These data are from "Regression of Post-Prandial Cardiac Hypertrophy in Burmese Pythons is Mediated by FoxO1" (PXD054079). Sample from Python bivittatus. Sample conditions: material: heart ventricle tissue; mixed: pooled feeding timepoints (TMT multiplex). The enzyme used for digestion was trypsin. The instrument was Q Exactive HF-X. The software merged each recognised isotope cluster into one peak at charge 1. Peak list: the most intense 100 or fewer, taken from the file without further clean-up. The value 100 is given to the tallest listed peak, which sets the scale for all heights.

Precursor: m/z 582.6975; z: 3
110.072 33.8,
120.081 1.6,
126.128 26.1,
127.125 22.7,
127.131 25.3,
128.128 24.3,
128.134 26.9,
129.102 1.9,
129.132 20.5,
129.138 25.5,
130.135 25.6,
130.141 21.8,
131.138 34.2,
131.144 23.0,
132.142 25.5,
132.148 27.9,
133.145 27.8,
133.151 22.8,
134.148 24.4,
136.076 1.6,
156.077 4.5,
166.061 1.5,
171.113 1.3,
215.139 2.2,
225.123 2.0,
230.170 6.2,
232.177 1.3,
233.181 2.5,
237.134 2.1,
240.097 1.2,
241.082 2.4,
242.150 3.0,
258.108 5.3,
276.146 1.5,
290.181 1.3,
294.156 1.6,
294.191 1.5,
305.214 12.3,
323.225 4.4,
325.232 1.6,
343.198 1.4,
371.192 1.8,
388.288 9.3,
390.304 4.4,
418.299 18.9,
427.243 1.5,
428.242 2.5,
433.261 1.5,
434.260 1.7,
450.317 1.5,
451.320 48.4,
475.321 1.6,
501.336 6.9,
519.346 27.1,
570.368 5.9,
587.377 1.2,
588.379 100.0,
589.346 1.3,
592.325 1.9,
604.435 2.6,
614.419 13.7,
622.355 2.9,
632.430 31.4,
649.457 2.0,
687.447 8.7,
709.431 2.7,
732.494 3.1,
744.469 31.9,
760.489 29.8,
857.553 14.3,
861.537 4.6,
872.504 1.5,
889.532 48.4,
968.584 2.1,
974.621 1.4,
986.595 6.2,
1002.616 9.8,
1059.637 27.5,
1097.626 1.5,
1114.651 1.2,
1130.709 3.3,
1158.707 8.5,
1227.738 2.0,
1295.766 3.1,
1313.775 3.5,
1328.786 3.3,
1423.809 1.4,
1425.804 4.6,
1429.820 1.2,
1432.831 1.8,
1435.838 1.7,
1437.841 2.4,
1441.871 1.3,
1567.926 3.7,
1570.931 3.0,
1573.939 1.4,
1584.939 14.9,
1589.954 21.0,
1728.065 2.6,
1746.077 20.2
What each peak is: y1+ +K[TMTpro] at 451.32 | y2+ +H at 588.38 | y3+ +V at 687.45 | y4+ +G at 744.47 | y5+ +L at 857.55 | y6+ +E at 986.60 | y7+ +Q at 1114.65 | y8+ +L at 1227.74 | y9+ +T at 1328.79 | b1+ +[TMTpro]-L at 418.30 | b2+ +T at 519.35 | b3+ +L at 632.43 | b4+ +Q at 760.49 | b5+ +E at 889.53 | b6+ +L at 1002.62 | b7+ +G at 1059.64 | b8+ +V at 1158.71 | b9+ +H at 1295.77 | y2-H2O+ at 570.37 | y6-H2O+ at 968.58 | y7-NH3+ at 1097.63 | b2-H2O+ at 501.34 | b3-H2O+ at 614.42 | b5-NH3+ at 872.50 | a1+ at 390.30 | a3+ at 604.44 | a4+ at 732.49 | a5+ at 861.54 | a6+ at 974.62 | a8+ at 1130.71 | prec+ at 1746.08 | internal LG at 171.11 | internal TL at 215.14 | internal VH at 237.13 | internal QE-H2O at 240.10 | internal LQ at 242.15 | internal QE at 258.11 | internal GVH at 294.16 | internal TLQ at 343.20 | internal LQE at 371.19 | imm(H) at 110.07 | cleaved tag at 305.21 | reporter ion at 126.13 | reporter ion at 127.13 | reporter ion at 127.13 | reporter ion at 128.13 | reporter ion at 128.13 | reporter ion at 129.13 | reporter ion at 129.14 | reporter ion at 130.14 | reporter ion at 130.14 | reporter ion at 131.14 | reporter ion at 131.14 | reporter ion at 132.14 | reporter ion at 132.15 | reporter ion at 133.15 | reporter ion at 133.15 | reporter ion at 134.15
Leading candidate: [TMTpro]-LTLQELGVHK[TMTpro]
Certainty: 0.99
Other contenders: -
PTMs: a TMTpro tag on the N-terminus and a TMTpro tag on K10; Chemical formula: C67[13C]14H138N16[15N]4O21; Precursor error: +0.6 ppm; Bond coverage: 9 of 9; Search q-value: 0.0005; Species: Python bivittatus; Observed mass: 1745.071 Da; Order taken from the database: none